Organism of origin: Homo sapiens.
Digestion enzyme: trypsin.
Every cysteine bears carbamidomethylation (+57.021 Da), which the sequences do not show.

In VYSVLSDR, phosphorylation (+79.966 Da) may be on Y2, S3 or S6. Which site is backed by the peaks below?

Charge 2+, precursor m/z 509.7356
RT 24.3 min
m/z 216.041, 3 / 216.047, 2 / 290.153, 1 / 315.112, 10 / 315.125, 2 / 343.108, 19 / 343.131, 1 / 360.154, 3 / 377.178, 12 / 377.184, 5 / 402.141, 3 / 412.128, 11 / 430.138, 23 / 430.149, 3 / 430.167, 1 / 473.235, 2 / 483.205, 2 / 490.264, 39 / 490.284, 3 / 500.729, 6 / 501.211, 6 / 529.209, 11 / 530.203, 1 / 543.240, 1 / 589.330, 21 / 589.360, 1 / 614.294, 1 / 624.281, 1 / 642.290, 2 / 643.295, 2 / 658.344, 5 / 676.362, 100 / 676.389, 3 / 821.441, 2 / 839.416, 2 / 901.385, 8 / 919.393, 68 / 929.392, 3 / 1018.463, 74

Ion evidence (b2 at 343.108 and y6 at 676.362) fits Y2, not S3. The modification must be on Y2, not on S6, to fit b3 at 430.138, y4 at 490.264 and y6 at 676.362. The modification lies on Y2, hence VY(ph)SVLSDR.

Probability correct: 99%
Explained peaks: 676.362 = y6, 1018.463 = precursor, 919.393 = y7, 490.264 = y4, 430.138 = b3, 589.330 = y5, 343.108 = b2, 377.178 = y3, 529.209 = b4, 412.128 = b3-H2O, 315.112 = a2, 901.385 = y7-H2O, 501.211 = a4, 500.729 = precursor-H2O^2, 402.141 = a3, 216.041 = Y(ph) immonium, 360.154 = y3-NH3, 473.235 = y4-NH3, 642.290 = b5, 624.281 = b5-H2O, 614.294 = a5